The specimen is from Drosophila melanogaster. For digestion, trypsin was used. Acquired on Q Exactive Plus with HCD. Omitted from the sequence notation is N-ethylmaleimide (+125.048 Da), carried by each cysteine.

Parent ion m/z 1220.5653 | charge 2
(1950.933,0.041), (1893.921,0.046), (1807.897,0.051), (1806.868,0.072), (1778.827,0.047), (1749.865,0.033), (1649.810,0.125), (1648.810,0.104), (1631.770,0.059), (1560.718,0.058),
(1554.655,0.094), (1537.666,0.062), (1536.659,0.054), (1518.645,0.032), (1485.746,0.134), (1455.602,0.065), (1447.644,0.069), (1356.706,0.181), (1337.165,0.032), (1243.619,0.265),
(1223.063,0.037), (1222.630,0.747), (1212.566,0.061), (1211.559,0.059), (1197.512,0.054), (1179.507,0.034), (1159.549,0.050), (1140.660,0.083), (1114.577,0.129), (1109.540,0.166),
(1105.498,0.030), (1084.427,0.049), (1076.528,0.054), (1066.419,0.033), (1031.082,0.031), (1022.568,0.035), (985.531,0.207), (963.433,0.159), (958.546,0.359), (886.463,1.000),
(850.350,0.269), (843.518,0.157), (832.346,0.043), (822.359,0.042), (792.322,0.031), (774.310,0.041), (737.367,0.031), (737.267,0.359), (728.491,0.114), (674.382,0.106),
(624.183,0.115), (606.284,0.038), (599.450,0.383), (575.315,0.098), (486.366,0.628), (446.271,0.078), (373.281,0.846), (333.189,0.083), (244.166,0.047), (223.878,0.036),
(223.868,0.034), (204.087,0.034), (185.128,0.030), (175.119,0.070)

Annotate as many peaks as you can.
175.119: y1 +R
333.189: y3 +GT
446.271: y4 +L
575.315: y5 +E
674.382: y6 +V
886.463: y8 +PD
985.531: y9 +V
1114.577: y10 +E
1243.619: y11 +E
1356.706: y12 +I
1485.746: y13 +E
1648.810: y14 +Y
1749.865: y15 +T
1806.868: y16 +G
1893.921: y17 +S
1950.933: y18 +G
792.322: b8
1084.427: b10 +YE
1197.512: b11 +I
1455.602: b13 +EE
1554.655: b14 +V
1631.770: y14-NH3
774.310: b8-H2O
1066.419: b10-H2O
1179.507: b11-H2O
1536.659: b14-H2O
1211.559: parent-H2O++
1537.666: b14-H2O M+1
1649.810: y14 M+1

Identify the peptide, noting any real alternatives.
WSTDGSGTYEIEEVPDVELGTR
Estimated confidence: very strong, 99%
Other possibilities: none

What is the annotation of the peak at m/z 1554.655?
m/z 1554.655: b14, the first 14 residues (WSTDGSGTYEIEEV), charge 1+.